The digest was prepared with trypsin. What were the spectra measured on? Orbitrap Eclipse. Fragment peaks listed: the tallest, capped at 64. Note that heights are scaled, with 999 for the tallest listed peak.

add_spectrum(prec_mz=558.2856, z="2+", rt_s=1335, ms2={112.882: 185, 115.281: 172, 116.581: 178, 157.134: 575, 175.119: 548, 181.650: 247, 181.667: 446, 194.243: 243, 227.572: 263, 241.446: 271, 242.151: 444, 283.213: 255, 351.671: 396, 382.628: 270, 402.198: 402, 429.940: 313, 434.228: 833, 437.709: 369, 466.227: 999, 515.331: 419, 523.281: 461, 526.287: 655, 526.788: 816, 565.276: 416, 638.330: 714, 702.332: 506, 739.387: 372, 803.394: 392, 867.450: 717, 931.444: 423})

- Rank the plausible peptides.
  ALGATHAM[Oxidation]ATR (firm)

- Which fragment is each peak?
  a2+ = 157.134, y1+ = 175.119, b3+ = 242.151, y6++ = 351.671, y7++ = 402.198, y9-CH4SO++ = 434.228, y8++ = 437.709, y9++ = 466.227, parent-CH4SO++ = 526.287, parent-CH4SO++ M+1 = 526.788, y5+ = 565.276, y6+ = 702.332, y7-CH4SO+ = 739.387, y7+ = 803.394, y9-CH4SO+ = 867.450, y9+ = 931.444

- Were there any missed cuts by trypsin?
  There are none.